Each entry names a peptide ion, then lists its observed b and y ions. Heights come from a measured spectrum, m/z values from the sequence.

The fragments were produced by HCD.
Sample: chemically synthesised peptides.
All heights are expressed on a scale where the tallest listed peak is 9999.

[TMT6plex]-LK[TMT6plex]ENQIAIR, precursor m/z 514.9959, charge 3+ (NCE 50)
1. 175.12:9999 "y1+"
2. 288.20:1000 "y2+"
3. 343.25:2600 "b1+"
4. 350.76:2099 "b2++"
5. 359.24:1800 "y3+"
6. 415.28:3300 "b3++"
7. 472.30:5297 "b4++"
8. 536.33:2600 "b5++"
9. 592.87:200 "b6++"
10. 600.38:900 "y5+"
11. 700.51:200 "b2+"
12. 714.43:2099 "y6+"
13. 829.55:200 "b3+"
14. 843.47:1100 "y7+"
15. 943.60:700 "b4+"
16. 1071.66:200 "b5+"

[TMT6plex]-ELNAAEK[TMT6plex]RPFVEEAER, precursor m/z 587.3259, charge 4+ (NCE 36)
1. 175.12:9999 "y1+"
2. 359.21:1899 "b1+"
3. 375.20:2800 "y3+"
4. 457.61:4399 "b8+++"
5. 472.30:1400 "b2+"
6. 488.74:500 "y8++"
7. 497.28:6201 "y10+++"
8. 504.24:2900 "y4+"
9. 538.98:500 "b10+++"
10. 586.34:3100 "b3+"
11. 607.86:1800 "b7++"
12. 615.02:2099 "b12+++"
13. 633.28:3701 "y5+"
14. 657.38:2600 "b4+"
15. 658.03:4699 "b13+++"
16. 663.36:2099 "y15+++"
17. 681.71:2199 "b14+++"
18. 724.73:5200 "b15+++"
19. 728.41:1800 "b5+"
20. 732.35:3401 "y6+"
21. 857.46:2900 "b6+"
22. 879.42:1100 "y7+"
23. 976.47:5898 "y8+"

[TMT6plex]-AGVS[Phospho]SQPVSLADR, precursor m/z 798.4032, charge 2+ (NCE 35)
1. 175.12:9999 "y1+"
2. 290.15:600 "y2+"
3. 301.21:3401 "b1+"
4. 358.23:3200 "b2+"
5. 361.18:1000 "y3+"
6. 457.30:2600 "b3+"
7. 474.27:1200 "y4+"
8. 561.30:1100 "y5+"
9. 757.42:3601 "y7+"
10. 839.39:1000 "b6+"
11. 885.48:700 "y8+"
12. 972.51:1600 "y9+"
13. 1306.66:200 "b11+"

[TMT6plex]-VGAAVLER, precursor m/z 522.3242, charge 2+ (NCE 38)
1. 175.12:9999 "y1+"
2. 304.16:500 "y2+"
3. 329.24:2099 "b1+"
4. 386.26:700 "b2+"
5. 417.25:400 "y3+"
6. 457.30:1500 "b3+"
7. 516.31:300 "y4+"
8. 528.33:5297 "b4+"
9. 587.35:400 "y5+"
10. 627.40:4399 "b5+"
11. 658.39:300 "y6+"
12. 715.41:2199 "y7+"
13. 740.49:1500 "b6+"
14. 869.53:1100 "b7+"

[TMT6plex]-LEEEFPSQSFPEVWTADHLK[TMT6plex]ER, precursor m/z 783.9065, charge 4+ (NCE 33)
1. 175.12:400 "y1+"
2. 304.16:100 "y2+"
3. 343.25:200 "b1+"
4. 456.28:1100 "y5++"
5. 472.30:300 "b2+"
6. 549.32:200 "y7++"
7. 570.64:1300 "y12+++"
8. 599.84:600 "y8++"
9. 601.34:500 "b3+"
10. 619.67:300 "y13+++"
11. 692.88:1300 "y9++"
12. 730.38:3401 "b4+"
13. 742.41:1500 "y10++"
14. 752.73:300 "y17+++"
15. 806.94:800 "y11++"
16. 855.46:9999 "y12++"
17. 877.45:6298 "b5+"
18. 911.56:700 "y5+"
19. 929.00:1300 "y13++"
20. 972.51:1700 "y14++"
21. 1026.59:100 "y6+"
22. 1036.54:200 "y15++"
23. 1061.54:500 "b7+"
24. 1080.06:400 "y16++"
25. 1097.63:200 "y7+"
26. 1128.58:300 "y17++"
27. 1198.67:100 "y8+"
28. 1276.63:200 "b9+"
29. 1423.69:100 "b10+"

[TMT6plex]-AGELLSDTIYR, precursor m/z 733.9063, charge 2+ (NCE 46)
1. 175.12:7997 "y1+"
2. 301.21:2400 "b1+"
3. 338.18:1700 "y2+"
4. 358.23:1800 "b2+"
5. 451.27:800 "y3+"
6. 487.27:9999 "b3+"
7. 552.31:5400 "y4+"
8. 600.36:7402 "b4+"
9. 667.34:300 "y5+"
10. 713.44:2199 "b5+"
11. 754.37:400 "y6+"
12. 800.47:600 "b6+"
13. 867.46:300 "y7+"
14. 915.50:3200 "b7+"
15. 980.54:400 "y8+"
16. 1016.55:300 "b8+"
17. 1166.61:200 "y10+"

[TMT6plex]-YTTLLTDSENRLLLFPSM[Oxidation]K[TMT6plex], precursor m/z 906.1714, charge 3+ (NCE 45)
1. 354.20:230 "y4++"
2. 376.28:5517 "y1+"
3. 393.23:8505 "b1+"
4. 494.28:5864 "b2+"
5. 523.31:804 "y2+"
6. 595.33:8852 "b3+"
7. 707.40:1265 "y4+"
8. 708.41:9999 "b4+"
9. 762.40:1149 "b11++"
10. 818.94:345 "b12++"
11. 821.50:5976 "b5+"
12. 875.48:1034 "b13++"
13. 922.54:1839 "b6+"
14. 932.02:575 "b14++"
15. 1037.57:4711 "b7+"
16. 1124.60:920 "b8+"
17. 1253.65:920 "b9+"
18. 1367.69:575 "b10+"

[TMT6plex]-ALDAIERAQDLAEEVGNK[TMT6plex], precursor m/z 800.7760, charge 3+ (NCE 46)
1. 301.21:5400 "b1+"
2. 376.28:3501 "y1+"
3. 414.29:2099 "b2+"
4. 490.32:1400 "y2+"
5. 499.80:500 "b7++"
6. 529.32:9999 "b3+"
7. 547.34:3999 "y3+"
8. 599.34:700 "b9++"
9. 600.36:6601 "b4+"
10. 646.41:1899 "y4+"
11. 656.86:3000 "b10++"
12. 713.44:3798 "b5+"
13. 748.92:600 "b12++"
14. 775.45:700 "y5+"
15. 779.92:300 "y12++"
16. 813.44:900 "b13++"
17. 842.48:1800 "b6+"
18. 877.96:300 "b14++"
19. 904.49:500 "y6+"
20. 936.50:200 "y15++"
21. 975.53:600 "y7+"
22. 1088.61:500 "y8+"
23. 1312.71:400 "b10+"

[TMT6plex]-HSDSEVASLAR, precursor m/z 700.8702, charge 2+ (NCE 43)
1. 175.12:9999 "y1+"
2. 246.16:1500 "y2+"
3. 359.24:600 "y3+"
4. 367.23:2900 "b1+"
5. 393.18:3798 "b5++"
6. 442.72:800 "b6++"
7. 446.27:1400 "y4+"
8. 454.26:800 "b2+"
9. 517.31:800 "y5+"
10. 569.29:4099 "b3+"
11. 616.38:1899 "y6+"
12. 656.32:1000 "b4+"
13. 785.36:5600 "b5+"
14. 832.45:5097 "y8+"
15. 884.43:1999 "b6+"
16. 955.47:1100 "b7+"
17. 1034.51:1999 "y10+"
18. 1042.50:1000 "b8+"

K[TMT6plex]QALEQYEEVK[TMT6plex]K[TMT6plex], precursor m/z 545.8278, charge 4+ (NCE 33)
1. 243.67:700 "b2++"
2. 279.18:1000 "b3++"
3. 335.73:300 "b4++"
4. 367.27:1400 "y2++"
5. 376.28:1300 "y1+"
6. 400.25:400 "b5++"
7. 416.80:1400 "y3++"
8. 464.28:100 "b6++"
9. 481.33:2300 "y4++"
10. 486.32:2700 "b2+"
11. 545.85:9999 "y5++"
12. 557.36:6401 "b3+"
13. 627.38:6298 "y6++"
14. 670.44:1300 "b4+"
15. 691.41:4299 "y7++"
16. 755.93:3601 "y8++"
17. 799.49:800 "b5+"
18. 812.47:500 "y9++"
19. 847.99:300 "y10++"
20. 927.55:300 "b6+"

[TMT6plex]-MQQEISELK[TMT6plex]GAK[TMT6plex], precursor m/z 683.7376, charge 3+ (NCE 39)
1. 361.21:9999 "b1+"
2. 376.28:6899 "y1+"
3. 431.30:2600 "y4++"
4. 447.31:2400 "y2+"
5. 487.84:5297 "y5++"
6. 489.27:5898 "b2+"
7. 504.33:9999 "y3+"
8. 552.36:1100 "y6++"
9. 595.88:2900 "y7++"
10. 617.33:3100 "b3+"
11. 652.42:2500 "y8++"
12. 716.94:1500 "y9++"
13. 746.37:5898 "b4+"
14. 773.44:1999 "b9++"
15. 780.97:1600 "y10++"
16. 801.95:700 "b10++"
17. 837.47:1000 "b11++"
18. 845.00:1999 "y11++"
19. 859.45:2199 "b5+"
20. 861.59:1400 "y4+"
21. 974.68:700 "y5+"
22. 1075.53:1899 "b7+"
23. 1103.72:400 "y6+"
24. 1188.61:900 "b8+"
25. 1190.75:1200 "y7+"
26. 1303.83:200 "y8+"
27. 1432.88:200 "y9+"

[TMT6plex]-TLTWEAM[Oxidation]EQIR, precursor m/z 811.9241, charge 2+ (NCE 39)
1. 175.12:7597 "y1+"
2. 288.20:1400 "y2+"
3. 331.22:9999 "b1+"
4. 416.26:3798 "y3+"
5. 444.30:5898 "b2+"
6. 545.35:5800 "b3+"
7. 731.43:3798 "b4+"
8. 763.38:200 "y6+"
9. 860.47:5000 "b5+"
10. 931.51:3300 "b6+"
11. 1078.50:300 "y8+"
12. 1207.59:200 "b8+"

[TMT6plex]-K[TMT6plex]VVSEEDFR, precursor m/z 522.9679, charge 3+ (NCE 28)
1. 175.12:300 "y1+"
2. 294.22:200 "b1++"
3. 322.19:9999 "y2+"
4. 343.75:400 "b2++"
5. 393.29:400 "b3++"
6. 436.80:100 "b4++"
7. 501.32:400 "b5++"
8. 565.84:200 "b6++"
9. 623.36:6801 "b7++"
10. 696.89:100 "b8++"